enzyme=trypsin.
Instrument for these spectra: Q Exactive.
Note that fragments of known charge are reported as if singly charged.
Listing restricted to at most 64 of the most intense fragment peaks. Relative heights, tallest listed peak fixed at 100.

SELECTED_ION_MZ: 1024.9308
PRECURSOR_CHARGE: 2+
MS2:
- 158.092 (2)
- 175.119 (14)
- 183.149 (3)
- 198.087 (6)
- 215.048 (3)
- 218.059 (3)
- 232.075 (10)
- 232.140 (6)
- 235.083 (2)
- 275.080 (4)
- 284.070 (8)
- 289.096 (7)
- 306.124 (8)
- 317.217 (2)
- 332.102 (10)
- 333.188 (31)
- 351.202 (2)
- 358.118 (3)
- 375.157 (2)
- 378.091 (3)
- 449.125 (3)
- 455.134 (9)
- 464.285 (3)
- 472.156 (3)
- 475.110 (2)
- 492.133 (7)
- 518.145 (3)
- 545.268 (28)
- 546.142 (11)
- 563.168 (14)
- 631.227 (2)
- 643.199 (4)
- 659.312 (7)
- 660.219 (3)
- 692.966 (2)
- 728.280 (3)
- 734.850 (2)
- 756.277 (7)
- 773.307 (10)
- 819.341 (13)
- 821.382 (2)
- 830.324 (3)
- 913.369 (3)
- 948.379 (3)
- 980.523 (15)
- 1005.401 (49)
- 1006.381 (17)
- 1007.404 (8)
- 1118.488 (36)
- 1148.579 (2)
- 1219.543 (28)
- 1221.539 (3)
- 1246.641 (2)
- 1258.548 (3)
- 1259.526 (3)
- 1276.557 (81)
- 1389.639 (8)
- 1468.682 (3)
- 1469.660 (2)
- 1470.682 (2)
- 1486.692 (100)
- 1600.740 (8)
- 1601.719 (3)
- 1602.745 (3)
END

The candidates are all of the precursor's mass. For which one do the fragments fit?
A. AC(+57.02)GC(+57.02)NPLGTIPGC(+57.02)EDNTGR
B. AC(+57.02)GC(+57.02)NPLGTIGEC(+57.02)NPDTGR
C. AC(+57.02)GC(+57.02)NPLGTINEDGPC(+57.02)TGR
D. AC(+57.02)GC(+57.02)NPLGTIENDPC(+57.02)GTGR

B
Match counts for b and y ions: 17 for A, 21 for B, 17 for C and 17 for D.

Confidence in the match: 99%
Annotated peaks: y(1) +R 175.119 | y(2) +G 232.140 | y(3) +T 333.188 | y(5) +PD 545.268 | y(6) +N 659.312 | y(7) +C(+57.02) 819.341 | y(8) +E 948.379 | y(9) +G 1005.401 | y(10) +I 1118.488 | y(11) +T 1219.543 | y(12) +G 1276.557 | y(13) +L 1389.639 | y(14) +P 1486.692 | y(15) +N 1600.740 | b(2) +AC(+57.02) 232.075 | b(3) +G 289.096 | b(4) +C(+57.02) 449.125 | b(5) +N 563.168 | b(6) +P 660.219 | b(7) +L 773.307 | b(8) +G 830.324 | y(1)-NH3 158.092 | y(12)-H2O 1258.548 | y(12)-NH3 1259.526 | y(14)-H2O 1468.682 | y(14)-NH3 1469.660 | y(14)-H2O++ 734.850 | b(5)-NH3 546.142 | b(6)-NH3 643.199 | b(7)-NH3 756.277 | b(9)-H2O 913.369 | int(C(+57.02)G) 218.059 | int(C(+57.02)N) 275.080 | int(GC(+57.02)N) 332.102 | int(C(+57.02)GC(+57.02)) 378.091 | int(C(+57.02)GC(+57.02)N) 492.133